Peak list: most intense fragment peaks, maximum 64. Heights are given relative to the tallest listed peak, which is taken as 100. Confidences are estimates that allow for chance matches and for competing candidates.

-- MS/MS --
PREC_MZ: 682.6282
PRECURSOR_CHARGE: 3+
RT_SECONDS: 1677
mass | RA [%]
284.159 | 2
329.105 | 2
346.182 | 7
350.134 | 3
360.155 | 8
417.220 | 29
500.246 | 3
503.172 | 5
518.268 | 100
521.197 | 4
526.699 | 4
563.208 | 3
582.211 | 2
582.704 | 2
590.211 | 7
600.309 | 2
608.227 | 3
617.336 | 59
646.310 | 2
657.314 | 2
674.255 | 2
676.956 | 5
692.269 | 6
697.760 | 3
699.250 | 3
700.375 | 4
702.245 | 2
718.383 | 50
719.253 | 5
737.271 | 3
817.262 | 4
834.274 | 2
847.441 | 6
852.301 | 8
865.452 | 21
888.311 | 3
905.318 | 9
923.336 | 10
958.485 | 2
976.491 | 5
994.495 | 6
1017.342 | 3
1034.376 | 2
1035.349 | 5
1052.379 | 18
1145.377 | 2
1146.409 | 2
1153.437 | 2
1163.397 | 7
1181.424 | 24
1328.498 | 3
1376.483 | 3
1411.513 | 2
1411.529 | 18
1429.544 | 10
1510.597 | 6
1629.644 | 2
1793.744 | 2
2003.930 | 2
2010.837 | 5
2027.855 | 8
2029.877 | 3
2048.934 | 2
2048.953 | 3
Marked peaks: 346.182: y(3) +NGR | 417.220: y(4) +A | 518.268: y(5) +T | 617.336: y(6) +V | 718.383: y(7) +T | 865.452: y(8) +F | 994.495: y(9) +E | 350.134: b(3) +YAD | 521.197: b(5) +NG | 608.227: b(6) +S | 737.271: b(7) +E | 852.301: b(8) +D | 923.336: b(9) +A | 1052.379: b(10) +E | 1181.424: b(11) +E | 1328.498: b(12) +F | 1429.544: b(13) +T | 1629.644: b(15) +VT | 600.309: y(6)-NH3 | 700.375: y(7)-H2O | 847.441: y(8)-H2O | 976.491: y(9)-H2O | 1793.744: y(17)-H2O | 905.318: b(9)-H2O | 1034.376: b(10)-H2O | 1035.349: b(10)-NH3 | 1411.529: b(13)-H2O | 1510.597: b(14)-H2O | 676.956: parent-NH3 3+
Call: YADNGSEDAEEFTVTANGR, 0.99
Modifications: none
Molecular formula: C84H124N24O36
Calculated monoisotopic mass: 2044.8610 Da
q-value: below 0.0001
Protein: Beta-barrel porin type 2 (CCNA_00162, A0A0H3C3X1)
Protein positions: 113-131
Protein's organism: Caulobacter vibrioides
Neutral mass: 2044.863 Da

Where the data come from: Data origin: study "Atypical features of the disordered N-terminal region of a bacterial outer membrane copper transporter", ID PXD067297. Organism(s): Caulobacter vibrioides NA1000. Experimental condition: strain: NA1000; medium: PYE. The peptides result from digestion with trypsin. What were the spectra measured on? timsTOF Pro.